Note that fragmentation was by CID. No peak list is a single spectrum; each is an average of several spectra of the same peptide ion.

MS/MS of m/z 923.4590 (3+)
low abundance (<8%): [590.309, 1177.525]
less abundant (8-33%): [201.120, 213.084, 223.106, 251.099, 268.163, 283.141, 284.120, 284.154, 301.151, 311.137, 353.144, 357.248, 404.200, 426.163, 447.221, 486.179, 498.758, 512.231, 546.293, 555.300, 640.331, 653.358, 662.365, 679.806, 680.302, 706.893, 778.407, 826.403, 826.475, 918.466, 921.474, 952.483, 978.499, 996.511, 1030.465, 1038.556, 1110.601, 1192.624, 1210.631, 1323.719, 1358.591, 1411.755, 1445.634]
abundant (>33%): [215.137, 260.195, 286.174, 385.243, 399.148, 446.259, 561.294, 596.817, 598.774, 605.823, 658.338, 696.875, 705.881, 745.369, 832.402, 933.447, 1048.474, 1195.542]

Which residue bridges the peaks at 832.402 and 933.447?
The gap comes to 101.045. The residue that fits is threonine (T), residue mass 101.048.

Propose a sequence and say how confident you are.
{"TIAVGDRLPDATLSYFDTSSPDGELK": "very high, 99%"}

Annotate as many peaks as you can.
{"int. LS": 201.120, "int. PD": 213.084, "b2": 215.137, "int. SY-CO": 223.106, "int. SY": 251.099, "y2": 260.195, "b3-H2O": 268.163, "int. YF-CO": 283.141, "int. PDA": 284.120, "b3": 286.174, "int. YF": 311.137, "a4": 357.248, "b4": 385.243, "int. PDGE": 399.148, "int. YFD": 426.163, "y4": 446.259, "int. PDGEL": 512.231, "b11-H2O++": 546.293, "b11++": 555.300, "b12-H2O++": 596.817, "b12++": 605.823, "y6-H2O": 640.331, "b13-H2O++": 653.358, "y6": 658.338, "b13++": 662.365, "y12++": 679.806, "b14-H2O++": 696.875, "b14++": 705.881, "y7": 745.369, "b15-H2O++": 778.407, "b8": 826.475, "y8": 832.402, "b17++": 918.466, "y9": 933.447, "y10-H2O": 1030.465, "b10": 1038.556, "y10": 1048.474, "y11-H2O": 1177.525, "b12-H2O": 1192.624, "y11": 1195.542, "b12": 1210.631, "b13": 1323.719, "y12": 1358.591, "y13": 1445.634}

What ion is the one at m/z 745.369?
m/z 745.369 is labelled y7, which refers to the last 7 residues (SPDGELK), charge 1+.

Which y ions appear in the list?
y2, y4, y6, y7, y8, y9, y10, y11, y12 and y13.